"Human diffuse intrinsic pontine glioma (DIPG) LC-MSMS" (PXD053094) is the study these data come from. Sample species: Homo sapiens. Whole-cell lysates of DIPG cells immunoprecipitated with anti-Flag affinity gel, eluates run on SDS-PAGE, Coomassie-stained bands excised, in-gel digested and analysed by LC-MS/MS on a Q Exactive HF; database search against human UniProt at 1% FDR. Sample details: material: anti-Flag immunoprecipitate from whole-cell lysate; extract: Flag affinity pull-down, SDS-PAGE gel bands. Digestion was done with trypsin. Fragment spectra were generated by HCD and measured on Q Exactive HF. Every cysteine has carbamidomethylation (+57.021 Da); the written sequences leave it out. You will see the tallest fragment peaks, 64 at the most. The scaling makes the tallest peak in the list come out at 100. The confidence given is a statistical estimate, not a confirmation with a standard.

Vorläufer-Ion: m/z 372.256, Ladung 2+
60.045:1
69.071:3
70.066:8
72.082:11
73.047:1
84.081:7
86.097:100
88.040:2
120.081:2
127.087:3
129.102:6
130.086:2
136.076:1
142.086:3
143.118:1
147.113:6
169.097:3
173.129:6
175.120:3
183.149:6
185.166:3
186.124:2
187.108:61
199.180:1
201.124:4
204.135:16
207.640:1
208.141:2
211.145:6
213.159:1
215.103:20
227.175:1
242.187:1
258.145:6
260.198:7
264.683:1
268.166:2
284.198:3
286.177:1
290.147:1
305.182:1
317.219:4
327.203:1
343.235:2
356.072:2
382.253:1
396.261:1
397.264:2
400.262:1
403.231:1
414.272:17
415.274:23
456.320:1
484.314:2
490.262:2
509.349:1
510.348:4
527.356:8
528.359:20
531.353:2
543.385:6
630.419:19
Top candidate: ISGIILK
P(correct): 45%
Other candidates: LSGLILK (prob. 45%)
The I/L forms fit the peaks equally well.
Observed mass: 742.497 Da
Peak identities for the leading candidate: 60.045 -> Imm-S; 84.081 -> Imm-K-NH3; 86.097 -> Imm-L/I; 129.102 -> y1-H2O; 130.086 -> y1-NH3; 147.113 -> y1; 173.129 -> a2; 201.124 -> b2; 242.187 -> y2-H2O; 258.145 -> b3; 260.198 -> y2; 284.198 -> internal-GII; 456.320 -> a5; 484.314 -> b5; 543.385 -> y5; 630.419 -> y6